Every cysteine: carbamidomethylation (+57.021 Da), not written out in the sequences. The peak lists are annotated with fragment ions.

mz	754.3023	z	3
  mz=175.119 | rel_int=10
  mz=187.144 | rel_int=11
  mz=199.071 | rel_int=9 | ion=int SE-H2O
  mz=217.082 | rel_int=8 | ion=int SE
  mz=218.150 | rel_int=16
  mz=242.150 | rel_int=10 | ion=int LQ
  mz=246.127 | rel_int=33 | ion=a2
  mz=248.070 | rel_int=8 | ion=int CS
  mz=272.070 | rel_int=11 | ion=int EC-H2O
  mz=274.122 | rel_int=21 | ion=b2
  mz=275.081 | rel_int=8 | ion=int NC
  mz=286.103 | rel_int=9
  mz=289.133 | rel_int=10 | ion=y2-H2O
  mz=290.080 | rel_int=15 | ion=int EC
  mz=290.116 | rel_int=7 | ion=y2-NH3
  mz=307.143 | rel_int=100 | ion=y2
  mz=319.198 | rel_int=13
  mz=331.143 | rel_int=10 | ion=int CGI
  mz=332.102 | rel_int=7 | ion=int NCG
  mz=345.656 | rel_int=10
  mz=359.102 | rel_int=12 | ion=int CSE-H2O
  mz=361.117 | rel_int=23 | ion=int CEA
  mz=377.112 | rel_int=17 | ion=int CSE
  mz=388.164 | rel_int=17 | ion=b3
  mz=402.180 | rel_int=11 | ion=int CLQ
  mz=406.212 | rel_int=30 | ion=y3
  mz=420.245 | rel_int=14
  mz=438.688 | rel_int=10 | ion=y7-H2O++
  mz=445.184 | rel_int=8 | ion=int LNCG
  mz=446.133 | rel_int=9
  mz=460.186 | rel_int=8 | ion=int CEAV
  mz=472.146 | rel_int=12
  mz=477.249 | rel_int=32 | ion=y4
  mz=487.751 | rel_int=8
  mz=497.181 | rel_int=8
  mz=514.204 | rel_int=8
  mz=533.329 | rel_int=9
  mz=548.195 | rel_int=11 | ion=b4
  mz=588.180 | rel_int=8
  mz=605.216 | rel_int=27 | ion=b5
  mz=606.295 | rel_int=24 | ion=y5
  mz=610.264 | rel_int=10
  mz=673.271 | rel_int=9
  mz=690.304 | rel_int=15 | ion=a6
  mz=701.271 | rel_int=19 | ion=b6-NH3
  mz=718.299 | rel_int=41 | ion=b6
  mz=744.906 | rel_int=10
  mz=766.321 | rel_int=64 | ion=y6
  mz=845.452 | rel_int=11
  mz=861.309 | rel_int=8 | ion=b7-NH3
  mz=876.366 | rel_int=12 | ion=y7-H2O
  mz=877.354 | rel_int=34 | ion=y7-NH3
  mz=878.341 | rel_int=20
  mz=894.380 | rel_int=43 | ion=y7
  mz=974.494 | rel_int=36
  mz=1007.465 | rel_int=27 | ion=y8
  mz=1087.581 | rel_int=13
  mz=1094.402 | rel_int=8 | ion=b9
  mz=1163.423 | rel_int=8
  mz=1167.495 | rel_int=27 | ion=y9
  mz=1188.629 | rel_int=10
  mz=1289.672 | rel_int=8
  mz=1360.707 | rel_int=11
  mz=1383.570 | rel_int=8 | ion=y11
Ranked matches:
- CLNCGICSECLQCEAVCK - confident
Modified residues: only the fixed ones; Monoisotopic mass: 2259.8873 Da; Error: -1.0 ppm; Backbone bonds with an ion: 14 of 17; Precursor neutral mass: 2259.885 Da; Stretches of unproven order: C1-L2, S8-E9, C17-K18

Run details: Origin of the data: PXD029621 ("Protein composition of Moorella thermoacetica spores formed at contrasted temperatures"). Source species: Moorella thermoacetica ATCC 39073. The sample: strain: ATCC 39073; material: spores; treatment: sporulation at 55 °C; medium: meat liver agar; extract: total spore protein extract. Peptides were generated by digestion with trypsin. Run on Exactive Plus, fragmented with HCD.